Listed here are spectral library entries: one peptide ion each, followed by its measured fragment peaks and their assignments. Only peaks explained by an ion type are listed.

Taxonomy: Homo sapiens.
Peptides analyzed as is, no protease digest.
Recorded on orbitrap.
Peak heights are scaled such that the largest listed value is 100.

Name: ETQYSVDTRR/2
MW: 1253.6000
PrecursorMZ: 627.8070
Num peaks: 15
101.072 3 immonium Q
175.119 5 y1
213.087 1 b2-18
341.145 3 b3-18
359.157 1 b3
432.269 5 y3
530.272 2 y4-17
716.372 4 y6-17
733.394 1 y6
879.434 3 y7-17
896.461 1 y7
1024.514 2 y8
1080.495 2 b9
1125.570 8 y9
1254.607 100 p
Certainty: 99%